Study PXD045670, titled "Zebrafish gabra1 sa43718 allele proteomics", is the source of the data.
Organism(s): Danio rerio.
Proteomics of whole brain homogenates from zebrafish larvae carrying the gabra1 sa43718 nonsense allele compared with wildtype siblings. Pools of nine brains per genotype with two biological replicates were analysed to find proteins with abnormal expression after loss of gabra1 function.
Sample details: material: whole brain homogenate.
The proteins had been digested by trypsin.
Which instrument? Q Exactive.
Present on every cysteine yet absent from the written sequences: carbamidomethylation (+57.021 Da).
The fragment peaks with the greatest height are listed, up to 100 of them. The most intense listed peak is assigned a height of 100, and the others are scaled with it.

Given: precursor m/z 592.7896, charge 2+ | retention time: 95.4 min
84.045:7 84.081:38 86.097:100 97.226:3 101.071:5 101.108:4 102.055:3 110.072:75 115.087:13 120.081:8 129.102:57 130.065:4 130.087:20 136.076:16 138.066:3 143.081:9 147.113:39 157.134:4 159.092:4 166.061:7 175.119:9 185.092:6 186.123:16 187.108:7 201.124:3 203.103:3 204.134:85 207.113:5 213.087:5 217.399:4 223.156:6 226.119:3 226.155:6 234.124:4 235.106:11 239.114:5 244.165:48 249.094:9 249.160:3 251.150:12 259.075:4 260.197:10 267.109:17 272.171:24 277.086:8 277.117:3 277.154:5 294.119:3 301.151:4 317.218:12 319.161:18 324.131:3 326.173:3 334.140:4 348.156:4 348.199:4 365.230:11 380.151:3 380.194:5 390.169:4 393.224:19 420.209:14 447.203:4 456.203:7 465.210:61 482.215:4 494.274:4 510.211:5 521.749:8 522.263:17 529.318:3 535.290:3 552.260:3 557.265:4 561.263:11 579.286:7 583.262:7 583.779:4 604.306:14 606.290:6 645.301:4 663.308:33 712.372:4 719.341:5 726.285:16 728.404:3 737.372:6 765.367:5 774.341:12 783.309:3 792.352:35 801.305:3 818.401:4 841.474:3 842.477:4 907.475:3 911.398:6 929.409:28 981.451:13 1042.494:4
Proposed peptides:
1. AAIHEGWTDGK	confident, 99%
Mods: none
Chemical formula: C52H77N15O17
Monoisotopic mass: 1183.5622 Da
Bond coverage: 10 of 10
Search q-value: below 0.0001
Protein: Alpha-actinin-4 isoform X2 (actn4, A0A8M9QL95)
Residues: 412-422
Observed mass: 1183.565 Da
Identified fragments:
y1	147.113
y2	204.134
y3	319.161
y4	420.209
y5	606.290
y6	663.308
y7	792.352
y8	929.409
y8++	465.210
y9	1042.494
y9++	521.749
y10++	557.265
b2	143.081
b4	393.224
b5	522.263
b6	579.286
b7	765.367
y1-H2O	129.102
y1-NH3	130.087
y2-H2O	186.123
y2-NH3	187.108
y3-H2O	301.151
y6-H2O	645.301
y7-H2O	774.341
y8-H2O	911.398
y8-H2O++	456.203
b9-H2O++	482.215
a2	115.087
a4	365.230
a5	494.274
a7	737.372
precursor-H2O++	583.779
int(IH-CO)	223.156
int(HE-CO)	239.114
int(IH)	251.150
int(HE)	267.109
int(HEG)	324.131
int(IHE)	380.194
int(HEGW)	510.211
imm E-H2O	84.045
imm K-NH3	84.081
imm L/I	86.097
imm K	101.108
imm E	102.055
imm H	110.072
imm W	159.092